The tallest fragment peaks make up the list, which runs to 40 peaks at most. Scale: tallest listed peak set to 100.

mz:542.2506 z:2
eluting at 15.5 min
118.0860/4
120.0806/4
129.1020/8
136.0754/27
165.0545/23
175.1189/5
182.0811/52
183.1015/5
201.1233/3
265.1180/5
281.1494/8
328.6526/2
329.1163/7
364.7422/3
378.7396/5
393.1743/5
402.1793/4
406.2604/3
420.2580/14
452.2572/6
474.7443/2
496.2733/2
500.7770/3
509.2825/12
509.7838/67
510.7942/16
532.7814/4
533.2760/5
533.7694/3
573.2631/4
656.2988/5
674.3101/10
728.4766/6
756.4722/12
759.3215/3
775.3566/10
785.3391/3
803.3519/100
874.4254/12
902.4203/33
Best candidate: SEREATEVY (0.99)
Modified residues: none
Elemental formula: C45H70N12O19
Theoretical neutral mass: 1082.4880 Da
Precursor error: -1.3 ppm
Cleavages seen: 4 of 8
From protein: Guanylate-binding protein 3 (GBP3, Q9H0R5)
Position in protein: 358-366
Species: Homo sapiens
Fragment ions: 136.0754 (imm(Y)), 182.0811 (y1), 281.1494 (y2), 328.6526 (b6-H2O^2), 393.1743 (b7-H2O^2), 402.1793 (b7^2), 573.2631 (b5), 656.2988 (b6-H2O), 674.3101 (b6), 775.3566 (a7), 785.3391 (b7-H2O), 803.3519 (b7), 874.4254 (a8), 902.4203 (b8)

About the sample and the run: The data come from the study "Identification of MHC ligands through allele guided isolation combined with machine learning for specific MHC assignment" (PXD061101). Sample source (organism): Homo sapiens. Conditions of this sample: strain: LP-1; material: cell line MHC class I immunopeptides; extract: 20% acetonitrile C18 elution. There was no protease digestion in this experiment. Setup: Q Exactive, HCD.